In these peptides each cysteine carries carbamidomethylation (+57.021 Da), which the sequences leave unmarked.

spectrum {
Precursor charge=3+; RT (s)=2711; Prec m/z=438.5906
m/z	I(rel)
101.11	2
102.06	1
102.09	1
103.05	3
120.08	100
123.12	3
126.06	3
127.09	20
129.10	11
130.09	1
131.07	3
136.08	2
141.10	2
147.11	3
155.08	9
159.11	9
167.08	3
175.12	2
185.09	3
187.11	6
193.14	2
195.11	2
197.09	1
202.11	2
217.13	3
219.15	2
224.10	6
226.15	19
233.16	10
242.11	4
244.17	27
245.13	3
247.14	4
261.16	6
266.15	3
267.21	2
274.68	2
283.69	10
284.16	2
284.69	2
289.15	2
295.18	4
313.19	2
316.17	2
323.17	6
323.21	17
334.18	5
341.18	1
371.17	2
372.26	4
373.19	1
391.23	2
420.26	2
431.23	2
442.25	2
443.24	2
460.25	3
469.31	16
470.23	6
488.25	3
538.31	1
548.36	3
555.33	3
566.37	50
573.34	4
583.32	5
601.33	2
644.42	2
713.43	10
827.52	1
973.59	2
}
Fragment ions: 147.11 -> y1 | 244.17 -> y2 | 372.26 -> y3 | 469.31 -> y4 | 566.37 -> y5 | 283.69 -> y5++ | 713.43 -> y6 | 973.59 -> y8 | 155.08 -> b2 | 242.11 -> b3 | 341.18 -> b4 | 488.25 -> b5 | 601.33 -> b6 | 129.10 -> y1-H2O | 130.09 -> y1-NH3 | 226.15 -> y2-H2O | 224.10 -> b3-H2O | 323.17 -> b4-H2O | 470.23 -> b5-H2O | 583.32 -> b6-H2O | 127.09 -> a2 | 313.19 -> a4 | 460.25 -> a5 | 573.34 -> a6 | 159.11 -> int(SV-CO) | 167.08 -> int(PS-H2O) | 185.09 -> int(PS) | 187.11 -> int(SV) | 195.11 -> int(PP) | 217.13 -> int(FP-CO) | 219.15 -> int(VF-CO) | 233.16 -> int(FI-CO) | 245.13 -> int(FP) | 247.14 -> int(VF) | 261.16 -> int(FI) | 266.15 -> int(PSV-H2O) | 284.16 -> int(PSV) | 316.17 -> int(SVF-H2O) | 323.21 -> int(PPK) | 334.18 -> int(SVF) | 420.26 -> int(PPKP) | 431.23 -> int(PSVF) | 101.11 -> immonium K | 120.08 -> immonium F
Peptide: GPSVFIFPPKPK [50%]; else GPSVFLFPPKPK [50%]
Measured neutral mass: 1312.750 Da

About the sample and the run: This one is from Homo sapiens. Sample conditions: strain: THP-1; material: nuclear lysate; treatment: IgG control immunoprecipitation. Protease: trypsin. Fragmentation: HCD; instrument: Q Exactive.